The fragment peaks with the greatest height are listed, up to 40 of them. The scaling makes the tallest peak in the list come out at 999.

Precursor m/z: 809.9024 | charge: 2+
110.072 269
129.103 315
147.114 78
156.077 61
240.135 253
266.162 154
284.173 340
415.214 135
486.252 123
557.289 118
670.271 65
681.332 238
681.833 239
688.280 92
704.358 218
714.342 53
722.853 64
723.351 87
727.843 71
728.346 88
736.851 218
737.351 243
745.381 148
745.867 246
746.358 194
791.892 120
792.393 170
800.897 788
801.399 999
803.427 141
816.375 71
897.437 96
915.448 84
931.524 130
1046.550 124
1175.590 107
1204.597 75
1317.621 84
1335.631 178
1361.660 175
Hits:
  EKGEEDKVFAAMHK (confident)
Modifications: none
Calculated mass: 1617.7821 Da
Mass error: +5.0 ppm
Explained intensity: 87%
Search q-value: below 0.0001
Protein match: Elongation factor G (DVU_0881, Q72DP8)
Taxon: Nitratidesulfovibrio vulgaris
Neutral mass: 1617.790 Da
Peak identities:
- 801.399: p-H2O++ 13C
- 800.897: p-H2O++
- 284.173: y2
- 129.103: y1-H2O
- 110.072: immonium H
- 240.135: b2-H2O
- 737.351: b13++ 13C
- 681.833: y12++ 13C
- 681.332: y12++
- 736.851: b13++
- 704.358: y6
- 1335.631: b12
- 1361.660: y12
- 266.162: y2-H2O
- 745.381: y13++
- 803.427: y7
- 415.214: y3
- 931.524: y8
- 1046.550: y9
- 486.252: y4
- 557.289: y5
- 1175.590: y10
- 897.437: b8-H2O
- 688.280: b6
- 728.346: b13-H2O++ 13C
- 915.448: b8
- 1317.621: b12-H2O
- 147.114: y1
- 1204.597: b11
- 727.843: b13-H2O++
- 816.375: b7
- 670.271: b6-H2O

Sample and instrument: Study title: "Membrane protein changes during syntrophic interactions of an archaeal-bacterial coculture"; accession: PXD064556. Organisms in this study: Nitratidesulfovibrio vulgaris str. Hildenborough and Methanococcus maripaludis S2. The sample: material: whole cells; medium: CCMA medium, anaerobic, 37 °C; time: stationary phase. The peptides result from digestion with trypsin. Acquired on Orbitrap Exploris 480 with HCD.